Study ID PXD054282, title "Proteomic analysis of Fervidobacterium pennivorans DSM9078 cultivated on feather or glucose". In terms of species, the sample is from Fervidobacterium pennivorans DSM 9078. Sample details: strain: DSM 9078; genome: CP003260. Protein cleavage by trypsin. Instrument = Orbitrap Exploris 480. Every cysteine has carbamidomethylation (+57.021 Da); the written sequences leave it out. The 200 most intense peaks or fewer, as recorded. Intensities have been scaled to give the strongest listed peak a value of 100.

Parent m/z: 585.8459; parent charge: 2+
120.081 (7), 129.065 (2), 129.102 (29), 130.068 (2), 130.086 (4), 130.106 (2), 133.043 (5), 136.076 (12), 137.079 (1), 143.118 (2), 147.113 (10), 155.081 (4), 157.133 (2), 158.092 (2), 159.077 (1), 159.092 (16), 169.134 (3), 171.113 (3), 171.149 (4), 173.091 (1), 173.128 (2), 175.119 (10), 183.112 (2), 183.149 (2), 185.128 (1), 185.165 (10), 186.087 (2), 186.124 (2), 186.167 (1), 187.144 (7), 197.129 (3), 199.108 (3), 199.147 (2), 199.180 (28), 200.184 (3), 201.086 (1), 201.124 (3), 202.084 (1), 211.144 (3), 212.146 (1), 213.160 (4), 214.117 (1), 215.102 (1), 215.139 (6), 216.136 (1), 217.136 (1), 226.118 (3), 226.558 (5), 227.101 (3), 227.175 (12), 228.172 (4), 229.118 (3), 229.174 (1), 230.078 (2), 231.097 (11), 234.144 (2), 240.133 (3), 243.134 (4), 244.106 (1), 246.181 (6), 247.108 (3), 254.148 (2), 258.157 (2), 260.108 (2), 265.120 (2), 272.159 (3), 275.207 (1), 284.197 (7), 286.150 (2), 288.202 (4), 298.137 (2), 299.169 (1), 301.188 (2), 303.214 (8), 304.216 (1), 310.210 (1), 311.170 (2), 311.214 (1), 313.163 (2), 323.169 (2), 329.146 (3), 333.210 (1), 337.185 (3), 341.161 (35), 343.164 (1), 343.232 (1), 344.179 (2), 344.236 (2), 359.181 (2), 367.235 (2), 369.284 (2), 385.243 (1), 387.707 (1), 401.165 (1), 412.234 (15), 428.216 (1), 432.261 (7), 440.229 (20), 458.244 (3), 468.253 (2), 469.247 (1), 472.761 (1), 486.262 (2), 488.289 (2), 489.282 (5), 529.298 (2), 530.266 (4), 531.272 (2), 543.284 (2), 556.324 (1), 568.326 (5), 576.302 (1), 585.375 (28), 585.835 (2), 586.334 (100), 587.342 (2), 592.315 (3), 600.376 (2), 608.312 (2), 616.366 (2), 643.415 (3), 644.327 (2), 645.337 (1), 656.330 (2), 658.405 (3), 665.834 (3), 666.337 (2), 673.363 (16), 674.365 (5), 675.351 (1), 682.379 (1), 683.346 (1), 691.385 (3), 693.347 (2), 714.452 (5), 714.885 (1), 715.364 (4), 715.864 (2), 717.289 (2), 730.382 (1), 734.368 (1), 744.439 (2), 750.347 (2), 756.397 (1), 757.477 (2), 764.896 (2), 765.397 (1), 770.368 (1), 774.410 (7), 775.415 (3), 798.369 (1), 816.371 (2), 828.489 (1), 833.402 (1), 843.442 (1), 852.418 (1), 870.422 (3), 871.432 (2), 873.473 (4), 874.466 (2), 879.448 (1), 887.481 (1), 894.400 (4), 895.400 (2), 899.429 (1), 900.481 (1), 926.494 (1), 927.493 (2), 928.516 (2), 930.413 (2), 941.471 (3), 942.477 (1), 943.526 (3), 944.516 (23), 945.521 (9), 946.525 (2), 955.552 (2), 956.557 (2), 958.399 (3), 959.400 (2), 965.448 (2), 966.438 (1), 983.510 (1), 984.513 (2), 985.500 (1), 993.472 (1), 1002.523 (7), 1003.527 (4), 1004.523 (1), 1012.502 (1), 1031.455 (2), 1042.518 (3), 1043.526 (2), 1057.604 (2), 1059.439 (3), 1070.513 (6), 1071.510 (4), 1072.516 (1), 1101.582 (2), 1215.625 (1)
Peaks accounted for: y1 +R = 175.12; y2 +K = 303.21; y6 = 673.36; y6^2+ = 337.19; y7 +T = 774.41; y7^2+ = 387.71; y9 +GL = 944.52; y9^2+ = 472.76; y10 +I = 1057.60; y10^2+ = 529.30; b2 +II = 227.18; b3 +G = 284.20; y1-17 = 158.09; y6-17 = 656.33; y7-18 = 756.40; y9-17 = 927.49; a2 = 199.18; internal GLT-18 = 254.15; internal GLT = 272.16; internal IGLT = 385.24; a2 M+1 = 200.18; y2 M+1 = 304.22; y6 M+1 = 674.37; y7 M+1 = 775.42; y9 M+1 = 945.52; y9 M+2 = 946.53
Ranking:
#1 IIGLTPGTDKR - 0.99
Chemical formula: C51H91N15O16; Monoisotopic mass: 1169.6768 Da; Intensity explained: 19%; Bond coverage: 7 of 10; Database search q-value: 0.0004; Protein: ATP:glycerol 3-phosphotransferase (Ferpe_0208, H9UA16); Protein positions: 351-361; Taxon: Fervidobacterium pennivorans; Order not fixed by the main ion series: P6-D9